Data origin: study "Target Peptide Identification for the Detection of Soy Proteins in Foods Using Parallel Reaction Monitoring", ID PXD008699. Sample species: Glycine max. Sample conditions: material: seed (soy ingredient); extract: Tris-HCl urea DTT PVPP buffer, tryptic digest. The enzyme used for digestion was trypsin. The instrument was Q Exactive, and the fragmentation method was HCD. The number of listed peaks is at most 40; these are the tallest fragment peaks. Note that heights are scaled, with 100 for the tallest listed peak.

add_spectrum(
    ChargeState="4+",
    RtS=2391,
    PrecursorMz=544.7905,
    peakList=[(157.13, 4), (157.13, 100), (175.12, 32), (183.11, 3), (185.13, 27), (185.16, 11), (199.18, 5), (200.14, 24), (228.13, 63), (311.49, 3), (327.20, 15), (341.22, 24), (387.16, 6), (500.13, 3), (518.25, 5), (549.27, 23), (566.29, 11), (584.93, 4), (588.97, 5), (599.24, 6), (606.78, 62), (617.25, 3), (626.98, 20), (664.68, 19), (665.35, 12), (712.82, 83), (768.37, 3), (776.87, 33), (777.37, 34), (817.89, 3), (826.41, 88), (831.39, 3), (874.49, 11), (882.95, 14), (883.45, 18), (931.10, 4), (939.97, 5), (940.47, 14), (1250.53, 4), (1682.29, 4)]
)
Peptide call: ALINLVKPDDRDPYYLDR
Estimated confidence: 0.99
Formula: C98H154N26O30
Monoisotopic mass: 2175.1324 Da
Intensity explained: 89%
Precursor neutral mass: 2175.133 Da
Order not fixed by the main ion series: A1-L2, L5-V6, P8-D9, R11-D12, P13-Y14, Y15-D17
Identified fragments: {"a2+": 157.13, "y1+": 175.12, "b2+": 185.13, "int IN-CO": 200.14, "int IN": 228.13, "int NLV": 327.20, "int LIN": 341.22, "int DDR": 387.16, "y12+++": 518.25, "y8++": 549.27, "y4+": 566.29, "y14+++": 588.97, "int PDDRD": 599.24, "y9++": 606.78, "y15+++": 626.98, "y16+++": 664.68, "y11++": 712.82, "y12++": 776.87, "y12++ M+1": 777.37, "y13-NH3++": 817.89, "y6+": 826.41, "y14++": 882.95, "y14++ M+1": 883.45, "y15++": 939.97}